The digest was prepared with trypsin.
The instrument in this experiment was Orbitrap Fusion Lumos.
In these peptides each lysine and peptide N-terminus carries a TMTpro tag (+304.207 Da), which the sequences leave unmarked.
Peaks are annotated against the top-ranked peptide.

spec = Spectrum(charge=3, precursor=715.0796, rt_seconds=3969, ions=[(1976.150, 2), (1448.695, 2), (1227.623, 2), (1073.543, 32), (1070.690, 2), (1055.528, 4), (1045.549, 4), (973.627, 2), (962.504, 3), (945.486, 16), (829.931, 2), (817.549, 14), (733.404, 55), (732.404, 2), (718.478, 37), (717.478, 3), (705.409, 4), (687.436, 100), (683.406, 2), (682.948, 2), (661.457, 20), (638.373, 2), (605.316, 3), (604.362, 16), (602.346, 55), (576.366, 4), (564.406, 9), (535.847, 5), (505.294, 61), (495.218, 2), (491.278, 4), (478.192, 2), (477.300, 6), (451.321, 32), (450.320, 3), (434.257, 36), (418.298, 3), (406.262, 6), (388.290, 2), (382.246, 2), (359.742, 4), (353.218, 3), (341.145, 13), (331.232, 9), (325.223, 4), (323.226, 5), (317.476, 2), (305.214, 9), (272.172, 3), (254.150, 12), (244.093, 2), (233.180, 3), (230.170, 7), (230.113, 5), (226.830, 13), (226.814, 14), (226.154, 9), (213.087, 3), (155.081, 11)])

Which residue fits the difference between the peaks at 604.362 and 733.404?
Measured gap 129.042 versus residue mass 129.043: a match to glutamate (E).

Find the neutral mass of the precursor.
In daltons, 2142.217, from (m/z − 1.00728) × 3.

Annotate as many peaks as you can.
- 451.321: y1
- 564.406: y2
- 661.457: y3
- 331.232: y3²⁺
- 718.478: y4
- 359.742: y4²⁺
- 817.549: y5
- 973.627: y7
- 1070.690: y8
- 535.847: y8²⁺
- 434.257: b1
- 491.278: b2
- 604.362: b3
- 733.404: b4
- 945.486: b6
- 1073.543: b7
- 1227.623: b9
- 1055.528: b7-H2O
- 406.262: a1
- 576.366: a3
- 705.409: a4
- 1045.549: a7
- 155.081: int(PG)
- 213.087: int(PD)
- 244.093: int(DQ)
- 254.150: int(PGV)
- 341.145: int(PDQ)
- 353.218: int(PGVV)
- 495.218: int(PDQPG)
- 305.214: intact tag

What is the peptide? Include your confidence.
#1 EGIEPDQPGVVGPIK (confidence 99%)

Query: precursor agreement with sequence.
The calculated m/z is 715.0800, so the error is -0.6 ppm.

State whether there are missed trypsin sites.
Missed sites: 0.